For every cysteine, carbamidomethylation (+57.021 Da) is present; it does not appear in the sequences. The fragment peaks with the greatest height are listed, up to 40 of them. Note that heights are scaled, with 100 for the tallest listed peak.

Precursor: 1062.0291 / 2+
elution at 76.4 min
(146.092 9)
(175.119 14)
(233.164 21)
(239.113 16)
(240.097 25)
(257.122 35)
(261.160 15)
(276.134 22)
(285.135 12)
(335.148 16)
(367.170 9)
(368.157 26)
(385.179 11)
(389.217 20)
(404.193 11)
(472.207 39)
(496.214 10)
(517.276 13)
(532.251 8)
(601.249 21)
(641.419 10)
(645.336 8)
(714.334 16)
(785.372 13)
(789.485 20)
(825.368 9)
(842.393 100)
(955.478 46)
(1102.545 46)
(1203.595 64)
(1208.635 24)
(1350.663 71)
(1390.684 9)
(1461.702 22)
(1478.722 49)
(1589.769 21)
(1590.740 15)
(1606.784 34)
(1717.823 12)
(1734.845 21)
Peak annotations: y1 = 175.119, a2 = 233.164, QQ internal = 257.122, b2 = 261.160, FQ internal = 276.134, y2 = 335.148, b3 = 389.217, FQQ internal = 404.193, y3 = 472.207, b4 = 517.276, FQQQ internal = 532.251, y4 = 601.249, b5 = 645.336, y5 = 714.334, y6 = 785.372, y7-NH3 = 825.368, y7 = 842.393, y8 = 955.478, y9 = 1102.545, y10 = 1203.595, y11 = 1350.663, y12-NH3 = 1461.702, y12 = 1478.722, y13 = 1606.784, y14-NH3 = 1717.823, y14 = 1734.845
Shortlist:
1. IFQQQQFTFIGALEHCR	99%
Modified residues: only the fixed ones
Formula: C96H143N27O26S
Theoretical neutral mass: 2122.0418 Da
Precursor mass error: +0.9 ppm
Backbone bonds with an ion: 15 of 16
Neutral mass: 2122.044 Da

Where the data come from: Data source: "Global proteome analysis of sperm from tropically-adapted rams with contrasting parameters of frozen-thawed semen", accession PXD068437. Sample species: Ovis aries. Conditions of this sample: strain: hair sheep. The digestion used trypsin. The instrument in this experiment was Q Exactive Plus.